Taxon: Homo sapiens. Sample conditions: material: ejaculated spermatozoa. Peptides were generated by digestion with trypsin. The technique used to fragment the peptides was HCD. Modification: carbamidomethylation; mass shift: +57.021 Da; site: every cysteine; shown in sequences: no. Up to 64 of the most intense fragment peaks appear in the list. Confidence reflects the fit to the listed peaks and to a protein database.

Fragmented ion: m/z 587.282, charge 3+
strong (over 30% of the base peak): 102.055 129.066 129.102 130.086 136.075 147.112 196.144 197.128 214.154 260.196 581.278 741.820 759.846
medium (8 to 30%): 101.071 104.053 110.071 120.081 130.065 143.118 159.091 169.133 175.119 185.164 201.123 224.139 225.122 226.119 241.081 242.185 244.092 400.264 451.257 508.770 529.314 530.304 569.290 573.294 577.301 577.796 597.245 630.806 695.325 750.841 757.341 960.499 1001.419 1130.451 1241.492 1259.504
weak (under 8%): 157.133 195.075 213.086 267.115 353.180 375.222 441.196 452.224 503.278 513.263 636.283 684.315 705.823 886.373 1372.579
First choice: QIEEDEDREIQDIK
Chance of being right: 0.99
Modified residues: none; Intensity explained: 54%; Bonds covered: 10 of 13; Precursor neutral mass: 1758.824 Da
Peak annotations:
ion	m/z
y(1)	147.11
y(2)	260.20
y(3)	375.22
y(4)	503.28
y(7)++	451.26
y(8)++	508.77
y(9)++	573.29
y(10)++	630.81
y(11)++	695.33
y(12)++	759.85
y(1)-H2O	129.10
y(1)-NH3	130.09
y(2)-H2O	242.19
b(2)-H2O	224.14
b(2)-NH3	225.12
b(3)-H2O	353.18
b(5)-H2O	597.25
b(12)-H2O++	741.82
a(1)	101.07
a(2)	214.15
precursor-H2O+++	581.28
internal-QD	244.09
imm E	102.06